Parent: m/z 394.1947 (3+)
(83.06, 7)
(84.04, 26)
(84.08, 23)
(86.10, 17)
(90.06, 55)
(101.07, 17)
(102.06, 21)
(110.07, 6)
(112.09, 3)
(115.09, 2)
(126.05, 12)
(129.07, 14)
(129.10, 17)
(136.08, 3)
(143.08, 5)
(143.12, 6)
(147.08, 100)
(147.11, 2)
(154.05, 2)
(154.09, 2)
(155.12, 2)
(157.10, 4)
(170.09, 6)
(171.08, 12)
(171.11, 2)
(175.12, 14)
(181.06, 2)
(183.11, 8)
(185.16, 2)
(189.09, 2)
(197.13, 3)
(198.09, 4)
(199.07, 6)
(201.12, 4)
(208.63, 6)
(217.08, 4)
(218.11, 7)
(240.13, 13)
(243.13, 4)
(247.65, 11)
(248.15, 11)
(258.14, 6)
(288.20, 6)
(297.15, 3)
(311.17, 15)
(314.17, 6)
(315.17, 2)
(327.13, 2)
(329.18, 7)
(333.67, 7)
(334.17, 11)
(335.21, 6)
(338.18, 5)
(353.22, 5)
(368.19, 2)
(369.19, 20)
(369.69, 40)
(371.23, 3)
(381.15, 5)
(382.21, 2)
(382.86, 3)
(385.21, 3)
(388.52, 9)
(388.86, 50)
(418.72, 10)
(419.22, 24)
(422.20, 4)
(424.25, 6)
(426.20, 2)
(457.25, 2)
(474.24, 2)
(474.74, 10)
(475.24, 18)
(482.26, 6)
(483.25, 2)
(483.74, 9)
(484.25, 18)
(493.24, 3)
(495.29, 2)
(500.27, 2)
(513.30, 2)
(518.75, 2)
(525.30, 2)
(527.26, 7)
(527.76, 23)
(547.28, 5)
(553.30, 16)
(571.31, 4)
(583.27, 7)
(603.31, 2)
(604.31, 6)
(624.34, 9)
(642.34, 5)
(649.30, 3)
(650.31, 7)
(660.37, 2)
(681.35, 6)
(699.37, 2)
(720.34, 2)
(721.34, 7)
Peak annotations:
mz,ion
84.04,Imm-E-H2O
102.06,Imm-E
369.19,y6^2
101.07,a1
175.12,y1
247.65,y3^2
418.72,y7^2
388.52,precursor-NH3^3
333.67,y5^2
199.07,b2-NH3
338.18,y2
198.09,b2-H2O
422.20,b8^2
136.08,Imm-Y
112.09,Imm-R-NH3
720.34,y6-NH3
426.20,b4-H2O
327.13,b3-H2O
474.24,y8-H2O^2
Proposed sequence: QSEVAGDRYR
ID confidence: very likely
Mods: none
Monoisotopic mass: 1179.5632 Da
Explained intensity: 18%
Cleavages seen: 6 of 9
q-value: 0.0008
Neutral mass: 1179.562 Da
Order not fixed by the main ion series: Q1-E3, G6-D7

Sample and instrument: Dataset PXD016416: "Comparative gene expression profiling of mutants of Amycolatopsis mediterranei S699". This sample is of Amycolatopsis mediterranei S699 origin. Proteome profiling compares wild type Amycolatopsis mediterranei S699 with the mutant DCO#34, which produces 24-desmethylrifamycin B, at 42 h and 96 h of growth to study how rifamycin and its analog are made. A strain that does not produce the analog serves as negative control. Recorded for this sample: material: cells. Proteolytic enzyme: trypsin. The instrument used was Q Exactive.